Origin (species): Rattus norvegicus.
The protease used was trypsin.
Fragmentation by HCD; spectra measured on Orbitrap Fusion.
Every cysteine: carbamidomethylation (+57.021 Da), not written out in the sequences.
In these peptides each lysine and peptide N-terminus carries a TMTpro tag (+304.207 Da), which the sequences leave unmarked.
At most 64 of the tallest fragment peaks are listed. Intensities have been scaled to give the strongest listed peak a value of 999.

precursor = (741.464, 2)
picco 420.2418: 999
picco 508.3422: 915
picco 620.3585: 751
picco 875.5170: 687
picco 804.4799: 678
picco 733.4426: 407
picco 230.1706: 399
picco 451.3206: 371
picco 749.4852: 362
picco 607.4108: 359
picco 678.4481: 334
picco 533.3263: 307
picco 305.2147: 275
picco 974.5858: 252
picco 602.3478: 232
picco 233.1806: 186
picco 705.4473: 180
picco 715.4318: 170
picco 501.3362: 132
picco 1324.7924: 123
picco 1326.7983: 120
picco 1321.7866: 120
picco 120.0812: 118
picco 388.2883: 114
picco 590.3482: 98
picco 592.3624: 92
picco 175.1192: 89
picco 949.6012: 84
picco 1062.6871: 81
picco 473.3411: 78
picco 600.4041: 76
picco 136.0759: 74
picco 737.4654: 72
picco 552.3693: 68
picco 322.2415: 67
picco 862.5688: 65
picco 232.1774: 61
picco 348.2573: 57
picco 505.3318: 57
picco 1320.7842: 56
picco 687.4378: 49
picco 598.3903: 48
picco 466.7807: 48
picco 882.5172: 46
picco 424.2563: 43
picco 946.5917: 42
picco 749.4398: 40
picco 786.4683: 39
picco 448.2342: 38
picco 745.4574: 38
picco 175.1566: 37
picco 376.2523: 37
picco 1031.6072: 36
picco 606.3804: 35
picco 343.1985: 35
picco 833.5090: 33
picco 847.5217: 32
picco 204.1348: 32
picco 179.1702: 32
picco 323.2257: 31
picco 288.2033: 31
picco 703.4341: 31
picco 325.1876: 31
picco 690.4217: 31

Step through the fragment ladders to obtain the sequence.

The precursor ion at m/z 741.464 carries charge 2+, so its neutral mass is 1480.913 Da.

Series: y; read from: C-terminus; start: water plus a proton (19.018):
y1 451.3206: +432.3028 = K(+304.21)
y2 508.3422: +57.0216 = G
y3 607.4108: +99.0686 = V
y4 678.4481: +71.0373 = A
y5 749.4852: +71.0371 = A
y6 862.5688: +113.0836 = L/I
y7 949.6012: +87.0324 = S
y8 1062.6871: +113.0859 = L/I
MH+ - last y ion: 419.23 = D with the terminal +304.21

Starting from a proton (1.007), the b series reads from the N-terminus:
b1 420.2418: +419.2345 = D with the terminal +304.21
b2 533.3263: +113.0845 = L/I
b3 620.3585: +87.0322 = S
b4 733.4426: +113.0841 = L/I
b5 804.4799: +71.0373 = A
b6 875.5170: +71.0371 = A
b7 974.5858: +99.0688 = V
b8 1031.6072: +57.0214 = G
How far from the last b ion to MH+ minus water? 432.30 = K(+304.21)

Result: DLSIAAVGK, 1480.911 Da (calculated). These steps cannot tell L from I.

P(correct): 99%
What each peak is: b1 at 420.2418, y2 at 508.3422, b3 at 620.3585, b6 at 875.5170, b5 at 804.4799, b4 at 733.4426, y1 at 451.3206, y5 at 749.4852, y3 at 607.4108, y4 at 678.4481, b2 at 533.3263, cleaved tag at 305.2147, b7 at 974.5858, b3-H2O at 602.3478, a4 at 705.4473, b4-H2O at 715.4318, a3 at 592.3624, y7 at 949.6012, y8 at 1062.6871, y6 at 862.5688, a2 at 505.3318, a7 at 946.5917, b5-H2O at 786.4683, b8 at 1031.6072, int. SIAA at 343.1985, a6 at 847.5217